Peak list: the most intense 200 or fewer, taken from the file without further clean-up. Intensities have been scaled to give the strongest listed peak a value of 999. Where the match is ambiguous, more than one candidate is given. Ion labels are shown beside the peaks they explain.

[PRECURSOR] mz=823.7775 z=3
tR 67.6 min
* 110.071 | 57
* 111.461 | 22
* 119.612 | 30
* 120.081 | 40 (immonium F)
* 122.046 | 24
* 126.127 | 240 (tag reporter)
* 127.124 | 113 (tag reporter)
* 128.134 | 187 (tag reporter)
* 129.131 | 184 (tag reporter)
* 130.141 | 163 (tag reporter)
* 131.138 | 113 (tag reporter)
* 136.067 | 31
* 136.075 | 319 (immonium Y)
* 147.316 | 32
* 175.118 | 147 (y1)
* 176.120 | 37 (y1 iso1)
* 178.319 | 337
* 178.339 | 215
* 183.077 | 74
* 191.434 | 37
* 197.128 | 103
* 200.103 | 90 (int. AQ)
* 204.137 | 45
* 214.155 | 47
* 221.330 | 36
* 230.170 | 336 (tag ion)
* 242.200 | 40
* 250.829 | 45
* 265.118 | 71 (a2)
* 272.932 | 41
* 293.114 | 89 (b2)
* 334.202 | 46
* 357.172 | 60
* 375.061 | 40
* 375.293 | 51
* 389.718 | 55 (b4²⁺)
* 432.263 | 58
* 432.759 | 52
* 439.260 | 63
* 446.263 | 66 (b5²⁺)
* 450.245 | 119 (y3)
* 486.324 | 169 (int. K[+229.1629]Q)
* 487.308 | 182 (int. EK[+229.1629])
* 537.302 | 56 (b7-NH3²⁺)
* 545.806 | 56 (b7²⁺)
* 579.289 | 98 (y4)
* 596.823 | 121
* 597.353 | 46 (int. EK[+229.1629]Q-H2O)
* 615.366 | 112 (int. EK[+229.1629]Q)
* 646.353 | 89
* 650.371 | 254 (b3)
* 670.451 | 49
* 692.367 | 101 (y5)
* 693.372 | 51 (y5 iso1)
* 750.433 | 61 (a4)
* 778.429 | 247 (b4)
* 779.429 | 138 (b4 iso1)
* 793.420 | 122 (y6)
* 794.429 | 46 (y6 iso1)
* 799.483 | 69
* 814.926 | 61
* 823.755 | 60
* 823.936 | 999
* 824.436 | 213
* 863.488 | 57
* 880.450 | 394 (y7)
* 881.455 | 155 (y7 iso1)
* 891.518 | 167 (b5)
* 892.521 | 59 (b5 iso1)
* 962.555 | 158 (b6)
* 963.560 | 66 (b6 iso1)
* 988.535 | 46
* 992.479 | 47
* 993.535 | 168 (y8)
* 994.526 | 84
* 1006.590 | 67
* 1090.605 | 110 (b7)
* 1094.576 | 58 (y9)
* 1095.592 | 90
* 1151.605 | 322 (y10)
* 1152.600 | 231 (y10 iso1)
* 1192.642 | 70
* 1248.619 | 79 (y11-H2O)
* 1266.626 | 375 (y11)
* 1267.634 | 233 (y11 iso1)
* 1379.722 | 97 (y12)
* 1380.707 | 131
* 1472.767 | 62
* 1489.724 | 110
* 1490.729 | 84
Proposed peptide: YEK[+229.1629]QLAQIDGTLSTIEFQR
Confidence: 0.99
Competing matches: none found
PTMs: a TMT 6/10/11-plex tag on K3 | Bonds covered: 16 of 18 | Organism: Homo sapiens | Order not fixed by the main ion series: Y1-E2, F17-Q18

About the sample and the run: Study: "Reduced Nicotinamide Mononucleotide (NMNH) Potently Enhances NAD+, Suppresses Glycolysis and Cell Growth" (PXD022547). Organism: Homo sapiens. Conditions of this sample: material: cultured cells. Digestion enzyme: trypsin. Tandem mass spectra were obtained on Orbitrap Fusion Lumos by means of HCD fragmentation.